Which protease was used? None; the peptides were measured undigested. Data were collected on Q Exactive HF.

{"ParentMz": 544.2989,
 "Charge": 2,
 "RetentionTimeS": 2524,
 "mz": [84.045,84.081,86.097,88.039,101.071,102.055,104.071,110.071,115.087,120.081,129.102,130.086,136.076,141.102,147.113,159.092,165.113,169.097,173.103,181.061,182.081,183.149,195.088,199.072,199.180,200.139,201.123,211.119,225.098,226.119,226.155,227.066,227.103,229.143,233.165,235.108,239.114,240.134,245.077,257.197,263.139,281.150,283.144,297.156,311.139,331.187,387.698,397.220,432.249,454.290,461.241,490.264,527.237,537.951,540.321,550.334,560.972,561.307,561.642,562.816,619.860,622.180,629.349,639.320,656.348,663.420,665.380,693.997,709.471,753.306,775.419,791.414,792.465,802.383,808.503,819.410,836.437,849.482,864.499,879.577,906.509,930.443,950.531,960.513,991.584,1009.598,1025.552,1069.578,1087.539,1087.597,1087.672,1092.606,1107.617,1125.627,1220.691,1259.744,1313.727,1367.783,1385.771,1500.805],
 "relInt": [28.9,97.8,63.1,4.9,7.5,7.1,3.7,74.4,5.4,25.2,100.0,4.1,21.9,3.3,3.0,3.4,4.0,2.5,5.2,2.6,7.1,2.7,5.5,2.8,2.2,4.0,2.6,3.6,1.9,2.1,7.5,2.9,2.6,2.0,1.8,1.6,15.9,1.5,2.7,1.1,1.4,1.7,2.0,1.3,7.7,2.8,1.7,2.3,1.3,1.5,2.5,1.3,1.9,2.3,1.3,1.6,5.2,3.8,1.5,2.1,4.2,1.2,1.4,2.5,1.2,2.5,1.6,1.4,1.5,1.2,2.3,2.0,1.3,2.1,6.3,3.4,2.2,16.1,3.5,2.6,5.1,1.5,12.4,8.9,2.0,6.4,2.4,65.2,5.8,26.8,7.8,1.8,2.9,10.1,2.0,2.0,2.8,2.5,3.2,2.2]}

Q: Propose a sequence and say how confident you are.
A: HTGELVRIY
How sure: 99%

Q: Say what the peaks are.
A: 84.05 Imm-E-H2O | 86.10 Imm-L/I | 102.06 Imm-E | 110.07 Imm-H | 136.08 Imm-Y | 182.08 y1 | 211.12 a2 | 239.11 b2 | 397.22 b7^2 | 550.33 y4 | 663.42 y5 | 775.42 b7-H2O | 792.47 y6 | 849.48 y7 | 906.51 b8 | 950.53 y8 | 1087.60 precursor

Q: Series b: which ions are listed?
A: b2, b7 and b8.

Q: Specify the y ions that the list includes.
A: y1, y4, y5, y6, y7 and y8.

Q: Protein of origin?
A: Zinc finger protein 106 (ZNF106, Q9H2Y7, Homo sapiens), residues 1728 to 1736.